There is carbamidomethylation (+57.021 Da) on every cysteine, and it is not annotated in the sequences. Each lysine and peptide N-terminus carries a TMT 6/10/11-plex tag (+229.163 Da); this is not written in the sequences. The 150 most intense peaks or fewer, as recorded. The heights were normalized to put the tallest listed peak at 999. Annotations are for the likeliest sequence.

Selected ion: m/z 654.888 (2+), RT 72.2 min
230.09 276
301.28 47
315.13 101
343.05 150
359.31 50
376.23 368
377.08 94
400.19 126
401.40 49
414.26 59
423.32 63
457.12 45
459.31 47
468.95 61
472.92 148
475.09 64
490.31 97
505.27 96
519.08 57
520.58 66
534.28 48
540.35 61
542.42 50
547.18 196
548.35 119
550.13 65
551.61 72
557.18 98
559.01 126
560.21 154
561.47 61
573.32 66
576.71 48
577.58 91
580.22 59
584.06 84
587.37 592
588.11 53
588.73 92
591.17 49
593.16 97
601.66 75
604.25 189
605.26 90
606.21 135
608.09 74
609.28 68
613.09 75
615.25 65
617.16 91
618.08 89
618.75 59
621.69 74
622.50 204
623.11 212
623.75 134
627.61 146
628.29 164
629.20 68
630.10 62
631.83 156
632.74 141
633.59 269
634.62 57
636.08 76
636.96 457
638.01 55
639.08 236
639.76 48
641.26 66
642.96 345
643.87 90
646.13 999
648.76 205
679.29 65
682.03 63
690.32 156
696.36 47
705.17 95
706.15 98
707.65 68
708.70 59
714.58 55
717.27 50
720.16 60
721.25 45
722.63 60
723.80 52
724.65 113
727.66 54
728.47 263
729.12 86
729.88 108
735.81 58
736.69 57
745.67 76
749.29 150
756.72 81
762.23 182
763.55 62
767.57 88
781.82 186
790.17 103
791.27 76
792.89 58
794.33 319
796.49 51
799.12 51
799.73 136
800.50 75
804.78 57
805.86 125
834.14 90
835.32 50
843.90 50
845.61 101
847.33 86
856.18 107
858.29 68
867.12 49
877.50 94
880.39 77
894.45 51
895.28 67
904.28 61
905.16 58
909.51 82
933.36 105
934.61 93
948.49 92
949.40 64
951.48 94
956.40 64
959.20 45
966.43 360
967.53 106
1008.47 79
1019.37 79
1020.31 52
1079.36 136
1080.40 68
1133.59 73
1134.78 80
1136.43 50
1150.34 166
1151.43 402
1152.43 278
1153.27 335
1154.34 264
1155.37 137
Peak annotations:
y_1 376.23
y_2 490.31
y_5 762.23
y_6 909.51
y_7 966.43
b_1 343.05
b_2 400.19
b_3 547.18
b_7 933.36
a_1 315.13
y_3 or b_4 604.25
parent-H2O++ 646.13
y_1 13C 377.08
y_7 13C 967.53
Candidate peptides:
- IGFGTNNK 50%
- LGFGTNNK 50%

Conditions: Species listed for the study: Homo sapiens and Mus musculus. The sample: material: hippocampus; tmt channels: Ubqln2 knockout and wild type littermates mixed; method: TMT10-plex SPS-MS3, Orbitrap Fusion; fraction: 7. Proteolysis was carried out with trypsin. Fragmented by CID. MS2 resolution: low (0.5 m/z tolerance).